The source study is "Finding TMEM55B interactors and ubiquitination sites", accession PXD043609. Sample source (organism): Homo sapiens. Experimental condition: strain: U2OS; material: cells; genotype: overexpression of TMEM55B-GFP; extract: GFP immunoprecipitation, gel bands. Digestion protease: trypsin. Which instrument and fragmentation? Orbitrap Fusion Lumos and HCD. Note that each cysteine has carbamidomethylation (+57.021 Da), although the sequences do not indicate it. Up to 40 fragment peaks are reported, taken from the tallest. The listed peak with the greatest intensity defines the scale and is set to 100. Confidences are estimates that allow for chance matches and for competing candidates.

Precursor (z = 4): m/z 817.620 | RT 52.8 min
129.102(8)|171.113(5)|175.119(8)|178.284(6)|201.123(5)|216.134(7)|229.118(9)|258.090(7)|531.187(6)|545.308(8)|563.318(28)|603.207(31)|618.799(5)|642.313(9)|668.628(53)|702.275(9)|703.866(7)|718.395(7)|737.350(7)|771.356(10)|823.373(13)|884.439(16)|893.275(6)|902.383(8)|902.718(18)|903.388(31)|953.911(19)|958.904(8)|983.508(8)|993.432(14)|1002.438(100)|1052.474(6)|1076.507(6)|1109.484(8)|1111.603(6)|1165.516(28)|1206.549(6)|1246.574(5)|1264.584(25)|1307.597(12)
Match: SKFSLPCTEDVPTCGDSCDKVLECGIHR (almost certain, 99%)
Elemental formula: C134H215N39O48S4
Intensity explained: 85%
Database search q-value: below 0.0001
Protein: NF-X1-type zinc finger protein NFXL1 (NFXL1, Q6ZNB6)
Location: 401-428
Stretches of unproven order: S1-K2, F3-L5, P6-E9, G15-D16, S17-D19, C24-H27
Fragment matches:
y1 +R 175.119
y5 642.313
y6 +E 771.356
y7 +L 884.439
y8 +V 983.508
y9 +K 1111.603
y12^2+ +SCD 737.350
y14^2+ +GD 823.373
y15^2+ +C 903.388
y16^2+ +T 953.911
y17^2+ +P 1002.438
y17^3+ 668.628
y19^2+ +DV 1109.484
y23^3+ 902.383
b2 +SK 216.134
b5 +FSL 563.318
b10 1165.516
b11 +V 1264.584
y17-H2O^2+ 993.432
b5-H2O 545.308
b11-H2O 1246.574
int GI 171.113
int SL 201.123
int PC 258.090
int PTCGD 531.187
int PCTED 603.207
int PCTEDV 702.275
y23^3+ iso1 902.718